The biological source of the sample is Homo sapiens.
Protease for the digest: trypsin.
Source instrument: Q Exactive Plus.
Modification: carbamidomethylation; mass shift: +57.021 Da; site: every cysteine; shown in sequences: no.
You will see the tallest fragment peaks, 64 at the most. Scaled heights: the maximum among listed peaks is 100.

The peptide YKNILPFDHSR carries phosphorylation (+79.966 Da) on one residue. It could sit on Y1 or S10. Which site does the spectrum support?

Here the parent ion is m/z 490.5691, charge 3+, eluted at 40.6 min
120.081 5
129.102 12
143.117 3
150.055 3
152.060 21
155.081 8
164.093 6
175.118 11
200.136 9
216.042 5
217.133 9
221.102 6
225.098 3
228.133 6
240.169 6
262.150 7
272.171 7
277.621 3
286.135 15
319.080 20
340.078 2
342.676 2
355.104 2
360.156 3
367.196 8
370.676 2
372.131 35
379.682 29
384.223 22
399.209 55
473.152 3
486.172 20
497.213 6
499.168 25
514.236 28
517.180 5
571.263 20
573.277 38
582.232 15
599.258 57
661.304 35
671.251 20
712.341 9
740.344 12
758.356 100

What is seen for y3 at 399.209, b4 at 599.258 and y6 at 758.356 fits Y1 and does not fit S10. Y(+79.97)KNILPFDHSR, with Y1 as the site.

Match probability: 99%
Peaks accounted for: 120.081: Imm-F, 175.118: y1, 216.042: a1, 225.098: internal HS, 228.133: internal NI, 262.150: y2, 355.104: b2-NH3, 360.156: internal PFD, 370.676: y6-H2O(2+), 372.131: b2, 379.682: y6(2+), 399.209: y3, 486.172: b3, 497.213: y4-NH3, 514.236: y4, 571.263: a4, 582.232: b4-NH3, 599.258: b4, 661.304: y5, 712.341: b5, 740.344: y6-H2O, 758.356: y6